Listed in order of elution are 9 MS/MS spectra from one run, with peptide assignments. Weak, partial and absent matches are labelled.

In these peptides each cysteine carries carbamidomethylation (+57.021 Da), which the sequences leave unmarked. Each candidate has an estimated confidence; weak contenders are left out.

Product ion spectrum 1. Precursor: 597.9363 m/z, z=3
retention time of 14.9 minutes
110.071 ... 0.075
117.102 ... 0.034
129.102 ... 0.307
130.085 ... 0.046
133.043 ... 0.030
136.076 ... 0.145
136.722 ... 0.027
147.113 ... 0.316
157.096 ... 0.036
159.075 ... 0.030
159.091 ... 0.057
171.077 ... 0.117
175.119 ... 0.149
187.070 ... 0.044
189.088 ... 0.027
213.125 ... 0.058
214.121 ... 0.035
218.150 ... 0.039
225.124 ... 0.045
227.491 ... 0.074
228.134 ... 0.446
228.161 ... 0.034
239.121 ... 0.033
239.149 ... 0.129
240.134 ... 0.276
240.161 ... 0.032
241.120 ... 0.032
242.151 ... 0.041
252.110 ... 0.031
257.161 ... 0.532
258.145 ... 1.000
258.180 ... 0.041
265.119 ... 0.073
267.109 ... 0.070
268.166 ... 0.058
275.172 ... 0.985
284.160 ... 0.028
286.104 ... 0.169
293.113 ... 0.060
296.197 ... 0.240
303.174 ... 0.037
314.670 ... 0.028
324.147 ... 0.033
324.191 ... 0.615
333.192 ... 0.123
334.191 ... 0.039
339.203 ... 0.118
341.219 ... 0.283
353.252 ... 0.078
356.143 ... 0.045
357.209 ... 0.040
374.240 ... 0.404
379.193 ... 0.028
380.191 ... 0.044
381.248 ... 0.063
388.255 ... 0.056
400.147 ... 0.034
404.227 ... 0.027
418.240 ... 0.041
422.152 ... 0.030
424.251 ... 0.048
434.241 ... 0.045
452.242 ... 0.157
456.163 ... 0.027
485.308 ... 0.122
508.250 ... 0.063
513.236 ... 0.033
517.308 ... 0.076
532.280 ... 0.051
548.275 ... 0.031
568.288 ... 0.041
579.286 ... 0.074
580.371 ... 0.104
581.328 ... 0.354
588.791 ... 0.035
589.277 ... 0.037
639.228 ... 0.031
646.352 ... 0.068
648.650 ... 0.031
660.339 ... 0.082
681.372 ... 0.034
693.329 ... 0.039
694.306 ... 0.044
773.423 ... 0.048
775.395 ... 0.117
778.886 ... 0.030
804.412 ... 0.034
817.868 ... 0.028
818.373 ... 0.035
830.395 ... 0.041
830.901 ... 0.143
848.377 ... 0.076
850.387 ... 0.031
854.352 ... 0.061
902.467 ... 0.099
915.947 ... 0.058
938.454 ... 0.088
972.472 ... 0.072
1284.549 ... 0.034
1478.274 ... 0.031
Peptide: HELQAN(deam)CYEEVKDR
Estimated probability: 90%
Alternative assignments: nothing close
Identified fragments: 110.071: immonium H | 133.043: immonium C(cam) | 136.076: immonium Y | 175.119: y1 | 267.109: b2 | 314.670: y5-18^2+ | 379.193: y6-18^2+ | 380.191: b3 | 418.240: y3 | 508.250: b4 | 517.308: y4 | 579.286: b5 | 646.352: y5 | 694.306: b6 | 775.395: y6 | 854.352: b7 | 938.454: y7 | 1284.549: y10

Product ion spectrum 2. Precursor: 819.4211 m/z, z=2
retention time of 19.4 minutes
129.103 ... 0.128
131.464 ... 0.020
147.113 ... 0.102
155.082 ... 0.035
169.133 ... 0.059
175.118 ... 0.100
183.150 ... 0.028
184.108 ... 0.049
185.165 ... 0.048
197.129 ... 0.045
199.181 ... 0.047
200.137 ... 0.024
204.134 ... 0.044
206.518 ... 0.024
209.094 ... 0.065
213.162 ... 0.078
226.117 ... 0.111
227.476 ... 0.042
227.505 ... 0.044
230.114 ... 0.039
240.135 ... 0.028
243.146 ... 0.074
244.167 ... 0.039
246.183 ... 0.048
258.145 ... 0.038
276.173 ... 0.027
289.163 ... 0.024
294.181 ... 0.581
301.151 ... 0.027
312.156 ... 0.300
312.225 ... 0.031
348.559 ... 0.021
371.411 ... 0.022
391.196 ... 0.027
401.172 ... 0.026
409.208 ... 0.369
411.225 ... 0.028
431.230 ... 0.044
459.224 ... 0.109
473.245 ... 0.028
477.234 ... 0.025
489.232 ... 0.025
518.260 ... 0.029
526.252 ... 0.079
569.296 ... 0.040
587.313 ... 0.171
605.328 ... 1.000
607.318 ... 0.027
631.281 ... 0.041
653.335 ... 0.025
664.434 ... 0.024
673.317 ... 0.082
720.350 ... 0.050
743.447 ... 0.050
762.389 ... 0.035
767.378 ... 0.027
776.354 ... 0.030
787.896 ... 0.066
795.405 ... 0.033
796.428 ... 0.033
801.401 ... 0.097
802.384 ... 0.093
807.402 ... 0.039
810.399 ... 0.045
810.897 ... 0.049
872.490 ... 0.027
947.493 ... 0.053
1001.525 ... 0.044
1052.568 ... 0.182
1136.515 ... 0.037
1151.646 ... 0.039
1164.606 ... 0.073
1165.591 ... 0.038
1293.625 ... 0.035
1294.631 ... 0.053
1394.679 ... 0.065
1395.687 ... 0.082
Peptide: NKTEYEEAQNAIVK via the M+1 peak
Estimated probability: 90%
Alternative assignments: nothing close
Identified fragments: 129.103: y1-18 | 147.113: y1 | 226.117: b2-17 | 243.146: b2 | 246.183: y2 | 631.281: b11-17^2+ | 743.447: y7 | 810.399: precursor-17^2+ | 810.897: precursor-17^2+ isotope | 872.490: y8 | 1001.525: y9 | 1164.606: y10 | 1293.625: y11 | 1294.631: y11 isotope | 1394.679: y12 | 1395.687: y12 isotope

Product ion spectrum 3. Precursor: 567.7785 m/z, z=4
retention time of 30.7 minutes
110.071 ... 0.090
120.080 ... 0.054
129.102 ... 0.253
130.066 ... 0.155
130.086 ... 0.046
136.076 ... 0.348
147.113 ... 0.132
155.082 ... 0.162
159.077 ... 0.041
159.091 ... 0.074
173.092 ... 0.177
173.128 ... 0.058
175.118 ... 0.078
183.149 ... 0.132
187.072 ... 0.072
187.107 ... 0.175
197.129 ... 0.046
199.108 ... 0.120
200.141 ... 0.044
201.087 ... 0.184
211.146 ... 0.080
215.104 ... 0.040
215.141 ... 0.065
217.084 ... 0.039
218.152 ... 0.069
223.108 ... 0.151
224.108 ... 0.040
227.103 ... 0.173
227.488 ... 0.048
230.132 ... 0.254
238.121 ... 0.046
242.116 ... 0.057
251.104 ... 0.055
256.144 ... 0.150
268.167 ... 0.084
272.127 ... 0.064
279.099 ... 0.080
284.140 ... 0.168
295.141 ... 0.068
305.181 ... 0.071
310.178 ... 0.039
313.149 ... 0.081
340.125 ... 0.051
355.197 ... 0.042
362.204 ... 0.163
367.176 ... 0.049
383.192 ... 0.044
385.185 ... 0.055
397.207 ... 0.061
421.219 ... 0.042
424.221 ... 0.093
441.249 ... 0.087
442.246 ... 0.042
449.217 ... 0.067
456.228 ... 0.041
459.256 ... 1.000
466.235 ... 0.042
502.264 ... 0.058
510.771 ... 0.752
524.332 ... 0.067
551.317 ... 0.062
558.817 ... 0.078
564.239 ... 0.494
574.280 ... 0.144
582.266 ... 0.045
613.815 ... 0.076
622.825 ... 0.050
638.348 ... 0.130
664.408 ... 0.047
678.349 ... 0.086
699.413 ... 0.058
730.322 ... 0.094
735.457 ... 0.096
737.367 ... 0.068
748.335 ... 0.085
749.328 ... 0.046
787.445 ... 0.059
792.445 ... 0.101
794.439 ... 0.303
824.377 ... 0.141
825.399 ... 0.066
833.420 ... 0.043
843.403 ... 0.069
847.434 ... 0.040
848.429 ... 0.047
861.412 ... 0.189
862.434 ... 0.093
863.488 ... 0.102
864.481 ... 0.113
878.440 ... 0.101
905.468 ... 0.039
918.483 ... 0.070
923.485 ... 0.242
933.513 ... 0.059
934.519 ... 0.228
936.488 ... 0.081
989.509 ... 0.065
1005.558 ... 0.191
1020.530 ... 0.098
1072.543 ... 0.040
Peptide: EISHD(-h2o)PSLKPWTASYDPGSAK
Estimated probability: 30%
Alternative assignments: E(-h2o)ISHDPSLKPWTASYDPGSAK [25%]; EIS(-h2o)HDPSLKPWTASYDPGSAK [15%]; EISHDPS(-h2o)LKPWTASYDPGSAK [15%]; something unlisted [15%]
Identified fragments for the first candidate: 110.071: immonium H | 129.102: y1-18 | 130.086: y1-17 | 136.076: immonium Y | 147.113: y1 | 159.091: immonium W | 173.092: y4-17^2+ | 200.141: y2-18 | 215.141: a2 | 218.152: y2 | 230.132: y5^2+ | 242.116: internal PGS | 305.181: y3 | 313.149: internal PGSA | 362.204: y4 | 367.176: internal PWT-18 | 385.185: internal PWT | 441.249: y5-18 | 449.217: b4-18 | 459.256: y5 | 564.239: b5 | 574.280: y6 | 678.349: b12-18^2+ | 730.322: b7-18 | 748.335: b7 | 824.377: y8 | 833.420: a8 | 843.403: b8-18 | 861.412: b8 | 989.509: b9

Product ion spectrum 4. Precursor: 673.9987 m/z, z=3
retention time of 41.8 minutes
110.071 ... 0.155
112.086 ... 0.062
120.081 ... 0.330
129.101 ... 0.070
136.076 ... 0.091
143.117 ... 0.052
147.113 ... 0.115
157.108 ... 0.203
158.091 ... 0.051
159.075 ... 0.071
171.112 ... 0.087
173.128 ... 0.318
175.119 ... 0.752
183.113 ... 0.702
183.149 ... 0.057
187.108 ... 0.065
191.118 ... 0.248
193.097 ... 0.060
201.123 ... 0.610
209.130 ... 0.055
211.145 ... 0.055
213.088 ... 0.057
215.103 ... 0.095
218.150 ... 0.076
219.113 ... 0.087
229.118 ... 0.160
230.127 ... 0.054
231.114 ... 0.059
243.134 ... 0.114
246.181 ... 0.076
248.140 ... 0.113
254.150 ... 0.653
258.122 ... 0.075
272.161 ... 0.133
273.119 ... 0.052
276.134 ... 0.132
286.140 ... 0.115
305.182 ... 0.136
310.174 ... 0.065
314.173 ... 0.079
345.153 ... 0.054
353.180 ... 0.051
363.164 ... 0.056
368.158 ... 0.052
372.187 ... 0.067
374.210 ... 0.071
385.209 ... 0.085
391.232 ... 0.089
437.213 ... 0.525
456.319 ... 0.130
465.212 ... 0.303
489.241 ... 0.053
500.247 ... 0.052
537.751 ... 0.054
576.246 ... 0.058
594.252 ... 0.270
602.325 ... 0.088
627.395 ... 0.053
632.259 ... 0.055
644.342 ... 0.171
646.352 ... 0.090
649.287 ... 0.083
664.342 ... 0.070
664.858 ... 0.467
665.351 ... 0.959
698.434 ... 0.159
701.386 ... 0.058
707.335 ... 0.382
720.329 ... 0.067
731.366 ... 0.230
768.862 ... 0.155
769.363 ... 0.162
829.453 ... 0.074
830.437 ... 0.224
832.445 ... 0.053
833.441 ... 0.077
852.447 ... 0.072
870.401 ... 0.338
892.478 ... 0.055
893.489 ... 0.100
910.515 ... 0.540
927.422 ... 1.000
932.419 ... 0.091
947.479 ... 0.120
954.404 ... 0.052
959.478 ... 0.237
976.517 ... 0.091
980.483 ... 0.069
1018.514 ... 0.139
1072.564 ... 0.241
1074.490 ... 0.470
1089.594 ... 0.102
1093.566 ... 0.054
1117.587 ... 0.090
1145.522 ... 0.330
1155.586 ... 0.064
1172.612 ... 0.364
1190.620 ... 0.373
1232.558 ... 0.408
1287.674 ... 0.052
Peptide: VDVAVPDVDVHGPDWHLK + a sodium ion in place of a proton (+21.982 Da) (site open)
Estimated probability: 30%
Alternative assignments: something unlisted [70%]
Identified fragments: 110.071: immonium H | 129.101: y1-18 | 147.113: y1 | 187.108: a2 | 215.103: b2 | 314.173: b3 | 385.209: b4 | 720.329: y12^2+ | 768.862: y13^2+ | 769.363: y13^2+ isotope | 852.447: y7 | 932.419: b9

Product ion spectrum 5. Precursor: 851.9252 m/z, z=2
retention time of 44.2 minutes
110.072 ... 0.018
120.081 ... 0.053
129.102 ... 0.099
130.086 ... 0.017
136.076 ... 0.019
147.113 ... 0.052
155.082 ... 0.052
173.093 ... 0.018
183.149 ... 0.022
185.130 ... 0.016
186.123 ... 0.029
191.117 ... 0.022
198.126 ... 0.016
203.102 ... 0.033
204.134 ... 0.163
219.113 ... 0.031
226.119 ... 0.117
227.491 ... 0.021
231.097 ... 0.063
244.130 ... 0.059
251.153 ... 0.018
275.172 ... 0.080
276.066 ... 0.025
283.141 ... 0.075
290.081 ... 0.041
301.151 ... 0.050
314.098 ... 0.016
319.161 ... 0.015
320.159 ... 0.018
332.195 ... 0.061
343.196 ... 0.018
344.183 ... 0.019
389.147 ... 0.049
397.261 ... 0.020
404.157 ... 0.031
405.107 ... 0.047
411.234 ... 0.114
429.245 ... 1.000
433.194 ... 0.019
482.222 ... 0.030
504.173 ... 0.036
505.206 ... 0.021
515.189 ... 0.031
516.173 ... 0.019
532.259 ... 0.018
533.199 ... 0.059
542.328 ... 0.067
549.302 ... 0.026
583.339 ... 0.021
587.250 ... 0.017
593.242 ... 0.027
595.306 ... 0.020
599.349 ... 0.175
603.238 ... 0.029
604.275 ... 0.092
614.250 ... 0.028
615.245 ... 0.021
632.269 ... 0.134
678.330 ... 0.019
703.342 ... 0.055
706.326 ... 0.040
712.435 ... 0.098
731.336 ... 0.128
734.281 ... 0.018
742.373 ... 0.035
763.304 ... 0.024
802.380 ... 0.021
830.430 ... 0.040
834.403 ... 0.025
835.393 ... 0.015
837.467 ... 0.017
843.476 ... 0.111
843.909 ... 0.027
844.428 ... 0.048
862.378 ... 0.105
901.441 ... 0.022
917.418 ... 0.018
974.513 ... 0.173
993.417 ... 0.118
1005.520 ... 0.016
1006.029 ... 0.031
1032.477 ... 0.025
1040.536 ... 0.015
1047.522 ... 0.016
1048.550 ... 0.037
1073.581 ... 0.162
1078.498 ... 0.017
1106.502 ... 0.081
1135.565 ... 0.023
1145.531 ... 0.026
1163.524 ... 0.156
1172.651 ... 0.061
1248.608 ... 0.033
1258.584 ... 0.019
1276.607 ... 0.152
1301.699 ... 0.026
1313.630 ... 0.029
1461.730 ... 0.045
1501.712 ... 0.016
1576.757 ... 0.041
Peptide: unknown

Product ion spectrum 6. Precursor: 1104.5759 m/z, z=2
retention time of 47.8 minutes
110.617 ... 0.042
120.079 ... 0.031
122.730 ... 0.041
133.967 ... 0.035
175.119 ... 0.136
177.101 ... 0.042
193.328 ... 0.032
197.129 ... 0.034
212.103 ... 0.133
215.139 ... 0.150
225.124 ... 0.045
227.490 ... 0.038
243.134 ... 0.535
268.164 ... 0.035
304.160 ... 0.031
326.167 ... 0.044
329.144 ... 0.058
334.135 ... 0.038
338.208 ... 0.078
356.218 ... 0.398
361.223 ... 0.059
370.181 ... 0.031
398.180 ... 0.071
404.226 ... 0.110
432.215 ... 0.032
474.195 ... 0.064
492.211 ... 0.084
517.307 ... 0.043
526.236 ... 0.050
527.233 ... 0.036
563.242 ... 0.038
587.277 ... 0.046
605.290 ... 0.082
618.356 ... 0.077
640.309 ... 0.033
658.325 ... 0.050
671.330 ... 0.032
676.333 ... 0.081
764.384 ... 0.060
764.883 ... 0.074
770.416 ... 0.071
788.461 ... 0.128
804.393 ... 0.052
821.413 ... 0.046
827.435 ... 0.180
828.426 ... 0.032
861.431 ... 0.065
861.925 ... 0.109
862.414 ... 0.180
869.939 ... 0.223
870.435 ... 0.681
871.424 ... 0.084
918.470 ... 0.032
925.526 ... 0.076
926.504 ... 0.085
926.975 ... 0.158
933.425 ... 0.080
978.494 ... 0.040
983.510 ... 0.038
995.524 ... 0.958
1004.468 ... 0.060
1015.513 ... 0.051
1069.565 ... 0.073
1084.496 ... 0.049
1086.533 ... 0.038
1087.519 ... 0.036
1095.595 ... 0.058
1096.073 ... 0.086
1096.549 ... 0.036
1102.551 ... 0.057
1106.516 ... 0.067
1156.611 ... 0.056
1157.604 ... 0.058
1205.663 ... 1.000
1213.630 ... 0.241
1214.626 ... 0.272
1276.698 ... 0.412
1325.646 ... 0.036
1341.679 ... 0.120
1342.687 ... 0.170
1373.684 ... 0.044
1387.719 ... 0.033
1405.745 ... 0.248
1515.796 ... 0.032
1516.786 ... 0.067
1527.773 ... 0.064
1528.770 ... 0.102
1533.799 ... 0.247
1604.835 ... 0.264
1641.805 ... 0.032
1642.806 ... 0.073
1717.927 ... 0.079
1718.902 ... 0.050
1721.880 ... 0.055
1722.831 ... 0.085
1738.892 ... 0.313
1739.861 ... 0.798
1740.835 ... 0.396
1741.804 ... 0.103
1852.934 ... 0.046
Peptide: ELLLPNWQ(deam)GSGSHGLTITQR
Estimated probability: 65%
Alternative assignments: ELLLPN(deam)WQGSGSHGLTITQR [30%]
Identified fragments for the first candidate: 175.119: y1 | 212.103: internal PN | 215.139: a2 | 225.124: b2-18 | 243.134: b2 | 338.208: b3-18 | 356.218: b3 | 398.180: internal PNW | 404.226: y3 | 517.307: y4 | 618.356: y5 | 764.883: y14^2+ | 788.461: y7 | 861.431: y16-18^2+ | 861.925: y16-17^2+ | 870.435: y16^2+ | 918.470: y17-17^2+ | 925.526: y8 | 926.975: y17^2+ | 978.494: b8-17 | 983.510: y18^2+ | 995.524: b8 | 1069.565: y10 | 1096.073: precursor-17^2+ | 1156.611: y11 | 1213.630: y12 | 1214.626: y12 isotope | 1325.646: y13-17 | 1342.687: y13 | 1528.770: y14 | 1642.806: y15 | 1722.831: y16-17 | 1739.861: y16 | 1852.934: y17

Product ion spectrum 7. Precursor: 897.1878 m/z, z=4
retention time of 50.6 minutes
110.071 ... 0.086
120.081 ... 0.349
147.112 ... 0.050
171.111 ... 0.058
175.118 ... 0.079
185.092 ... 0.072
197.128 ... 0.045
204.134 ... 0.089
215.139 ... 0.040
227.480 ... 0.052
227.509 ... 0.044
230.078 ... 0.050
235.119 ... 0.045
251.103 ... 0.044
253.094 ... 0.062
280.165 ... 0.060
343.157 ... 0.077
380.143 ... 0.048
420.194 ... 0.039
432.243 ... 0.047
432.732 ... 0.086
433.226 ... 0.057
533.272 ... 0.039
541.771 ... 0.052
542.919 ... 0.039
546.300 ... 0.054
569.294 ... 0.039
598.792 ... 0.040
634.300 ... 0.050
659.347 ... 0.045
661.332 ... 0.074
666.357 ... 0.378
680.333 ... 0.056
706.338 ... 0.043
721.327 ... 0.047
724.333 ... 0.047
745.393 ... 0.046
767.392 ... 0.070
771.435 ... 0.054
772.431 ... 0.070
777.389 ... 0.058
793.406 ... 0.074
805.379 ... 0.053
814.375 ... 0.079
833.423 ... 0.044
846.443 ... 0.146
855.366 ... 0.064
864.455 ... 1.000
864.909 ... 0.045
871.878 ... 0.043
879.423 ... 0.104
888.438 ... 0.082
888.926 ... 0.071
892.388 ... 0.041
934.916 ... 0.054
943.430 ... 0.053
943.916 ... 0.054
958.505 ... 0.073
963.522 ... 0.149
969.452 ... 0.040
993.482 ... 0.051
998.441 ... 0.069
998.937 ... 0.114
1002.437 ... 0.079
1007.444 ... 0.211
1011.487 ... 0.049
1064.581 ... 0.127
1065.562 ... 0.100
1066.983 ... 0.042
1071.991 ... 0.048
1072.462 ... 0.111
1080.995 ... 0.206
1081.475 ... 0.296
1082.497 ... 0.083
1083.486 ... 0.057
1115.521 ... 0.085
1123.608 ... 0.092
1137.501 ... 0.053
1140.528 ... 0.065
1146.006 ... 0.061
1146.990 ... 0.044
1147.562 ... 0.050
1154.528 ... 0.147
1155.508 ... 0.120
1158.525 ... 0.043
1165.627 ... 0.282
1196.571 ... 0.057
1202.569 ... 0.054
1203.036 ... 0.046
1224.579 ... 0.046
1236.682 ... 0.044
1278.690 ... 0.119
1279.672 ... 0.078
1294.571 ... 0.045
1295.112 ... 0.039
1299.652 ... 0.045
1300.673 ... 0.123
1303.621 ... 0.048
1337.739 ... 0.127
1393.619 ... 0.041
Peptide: HDKEGLLSMANAGSNTN(deam)GSQFFITTVPTPHLDGK
Estimated probability: 55%
Alternative assignments: HDKEGLLSMANAGSN(deam)TNGSQFFITTVPTPHLDGK [40%]
Identified fragments for the first candidate: 110.071: immonium H | 120.081: immonium F | 147.112: y1 | 171.111: internal GL | 197.128: internal VP | 204.134: y2 | 215.139: internal IT | 235.119: internal PH | 253.094: b2 | 432.243: y4 | 432.732: y8^2+ | 541.771: b10^2+ | 542.919: b16^3+ | 546.300: internal PTPHL | 569.294: y5 | 598.792: b11^2+ | 634.300: b12^2+ | 661.332: internal PTPHLD | 666.357: y6 | 680.333: b6 | 706.338: b14^2+ | 767.392: y7 | 793.406: b7 | 805.379: b16-17^2+ | 846.443: y8-18 | 864.455: y8 | 934.916: b19-17^2+ | 943.430: b19^2+ | 963.522: y9 | 969.452: y28^3+ | 993.482: b9-18 | 998.441: b20-18^2+ | 998.937: b20-17^2+ | 1007.444: b20^2+ | 1011.487: b9 | 1064.581: y10 | 1071.991: b21-18^2+ | 1072.462: b21-17^2+ | 1080.995: b21^2+ | 1146.006: b22-17^2+ | 1154.528: b22^2+ | 1165.627: y11 | 1196.571: b11 | 1202.569: b23-17^2+ | 1278.690: y12 | 1303.621: b25-17^2+

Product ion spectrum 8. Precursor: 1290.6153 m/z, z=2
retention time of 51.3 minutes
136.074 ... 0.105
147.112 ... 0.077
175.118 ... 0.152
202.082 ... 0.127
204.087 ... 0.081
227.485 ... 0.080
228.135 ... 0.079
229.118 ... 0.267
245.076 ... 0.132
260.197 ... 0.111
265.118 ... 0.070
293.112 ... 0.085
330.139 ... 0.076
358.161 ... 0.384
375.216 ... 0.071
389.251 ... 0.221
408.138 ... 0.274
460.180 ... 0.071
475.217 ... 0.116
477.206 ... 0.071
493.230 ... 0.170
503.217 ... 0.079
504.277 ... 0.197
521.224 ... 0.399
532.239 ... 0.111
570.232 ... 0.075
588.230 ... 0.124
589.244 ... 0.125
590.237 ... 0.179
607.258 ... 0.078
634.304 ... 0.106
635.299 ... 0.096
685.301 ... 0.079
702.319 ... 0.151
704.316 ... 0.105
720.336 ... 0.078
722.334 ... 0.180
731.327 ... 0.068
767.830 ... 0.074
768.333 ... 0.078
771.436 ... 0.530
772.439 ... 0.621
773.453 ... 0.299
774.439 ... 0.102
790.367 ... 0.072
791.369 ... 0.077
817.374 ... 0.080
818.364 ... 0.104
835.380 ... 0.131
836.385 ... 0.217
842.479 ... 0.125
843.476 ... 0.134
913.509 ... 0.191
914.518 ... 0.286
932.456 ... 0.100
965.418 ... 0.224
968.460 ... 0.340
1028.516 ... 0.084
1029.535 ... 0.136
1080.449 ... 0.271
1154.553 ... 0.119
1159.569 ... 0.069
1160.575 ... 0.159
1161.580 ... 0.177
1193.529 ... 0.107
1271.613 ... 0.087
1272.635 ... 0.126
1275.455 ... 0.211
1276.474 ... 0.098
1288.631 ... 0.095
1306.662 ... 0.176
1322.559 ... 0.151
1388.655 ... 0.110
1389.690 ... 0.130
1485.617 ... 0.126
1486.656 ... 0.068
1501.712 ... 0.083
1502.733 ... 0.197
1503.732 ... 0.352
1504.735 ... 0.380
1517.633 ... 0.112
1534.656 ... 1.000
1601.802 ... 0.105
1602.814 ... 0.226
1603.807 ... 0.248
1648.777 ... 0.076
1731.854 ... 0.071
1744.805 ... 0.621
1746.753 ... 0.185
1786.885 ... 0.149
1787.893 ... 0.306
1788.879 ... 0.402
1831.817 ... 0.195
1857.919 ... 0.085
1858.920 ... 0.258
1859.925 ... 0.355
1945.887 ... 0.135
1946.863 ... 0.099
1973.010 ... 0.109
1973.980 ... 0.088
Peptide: EFSNQ(deam)LAGQVNVEM(ox)DAAPGVDLTR via the M+2 peak
Estimated probability: 35%
Alternative assignments: EFSN(deam)QLAGQVNVEM(ox)DAAPGVDLTR via the M+2 peak [30%]; something unlisted [35%]
Identified fragments for the first candidate: 175.118: y1 | 389.251: y3 | 460.180: b4-18 | 504.277: y4 | 589.244: b5-18 | 702.319: b6-18 | 720.336: b6 | 791.369: b7 | 1161.580: y11 | 1271.613: b12-17 | 1288.631: b12 | 1389.690: y13 | 1503.732: y14 | 1504.735: y14 isotope | 1602.814: y15 | 1603.807: y15 isotope | 1787.893: y17 | 1858.920: y18 | 1859.925: y18 isotope

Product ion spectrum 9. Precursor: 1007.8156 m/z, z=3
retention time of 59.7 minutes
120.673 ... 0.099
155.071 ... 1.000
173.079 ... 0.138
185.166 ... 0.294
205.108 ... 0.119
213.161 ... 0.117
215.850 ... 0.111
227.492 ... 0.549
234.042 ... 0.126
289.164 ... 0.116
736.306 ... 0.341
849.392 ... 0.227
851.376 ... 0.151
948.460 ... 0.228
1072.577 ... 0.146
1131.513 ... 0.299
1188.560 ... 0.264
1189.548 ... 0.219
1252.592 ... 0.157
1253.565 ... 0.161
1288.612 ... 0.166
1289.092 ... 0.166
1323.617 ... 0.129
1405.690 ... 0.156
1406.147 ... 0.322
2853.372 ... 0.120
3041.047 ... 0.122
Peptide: VLYAAELSQMQTQVSDTSVVLSMDNNR and a sodium ion in place of a proton (+21.982 Da), position not fixed by the fragments
Estimated probability: 40%
Alternative assignments: something unlisted [60%]
Identified fragments: 185.166: a2 | 213.161: b2 | 289.164: y2 | 736.306: y6 | 849.392: y7 | 948.460: y8 | 1131.513: y20^2+ | 1252.592: y22^2+ | 1323.617: y24^2+

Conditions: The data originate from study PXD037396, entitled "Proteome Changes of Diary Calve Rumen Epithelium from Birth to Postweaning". Sample origin: Bos taurus. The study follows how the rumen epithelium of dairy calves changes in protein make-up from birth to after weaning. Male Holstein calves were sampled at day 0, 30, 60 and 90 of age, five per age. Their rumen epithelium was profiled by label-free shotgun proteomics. Experimental condition: strain: Holstein; material: rumen epithelium. Digestion enzyme: trypsin. Which instrument and fragmentation? Q Exactive HF and HCD.